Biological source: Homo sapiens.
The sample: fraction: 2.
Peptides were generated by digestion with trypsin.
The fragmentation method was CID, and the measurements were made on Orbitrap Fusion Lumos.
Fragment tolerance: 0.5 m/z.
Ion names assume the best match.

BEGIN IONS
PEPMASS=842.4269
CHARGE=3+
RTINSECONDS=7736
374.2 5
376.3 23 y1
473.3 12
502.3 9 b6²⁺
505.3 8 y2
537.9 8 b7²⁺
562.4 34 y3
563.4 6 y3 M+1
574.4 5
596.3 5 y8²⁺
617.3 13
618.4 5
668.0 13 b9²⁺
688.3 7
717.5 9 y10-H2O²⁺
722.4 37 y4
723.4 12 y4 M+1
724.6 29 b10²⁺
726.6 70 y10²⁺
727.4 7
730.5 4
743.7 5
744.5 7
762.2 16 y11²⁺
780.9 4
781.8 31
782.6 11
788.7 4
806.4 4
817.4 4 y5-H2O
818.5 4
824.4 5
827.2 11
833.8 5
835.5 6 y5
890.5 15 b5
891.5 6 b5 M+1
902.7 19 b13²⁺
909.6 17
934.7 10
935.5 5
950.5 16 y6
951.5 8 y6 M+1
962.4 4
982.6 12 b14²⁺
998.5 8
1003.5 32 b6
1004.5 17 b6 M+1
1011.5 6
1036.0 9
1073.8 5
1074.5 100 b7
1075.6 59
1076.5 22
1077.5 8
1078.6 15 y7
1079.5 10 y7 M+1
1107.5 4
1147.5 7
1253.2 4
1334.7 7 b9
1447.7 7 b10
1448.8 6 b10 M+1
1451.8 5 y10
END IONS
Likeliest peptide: (tmt)-WTEEDIAPYIQDLC(cam)GEK(tmt)
Confidence: almost certain, 99%
Mods: a TMT 6/10/11-plex tag on the N-terminus, carbamidomethylation on C14 and a TMT 6/10/11-plex tag on K17
Elemental formula: C107[13C]8H175N23[15N]2O36S
Calculated mass: 2524.2561 Da
Error: +1.1 ppm
Share of listed intensity explained: 64%
Protein match: Sister chromatid cohesion protein DCC1 (DSCC1, Q9BVC3)
Protein positions: 348-364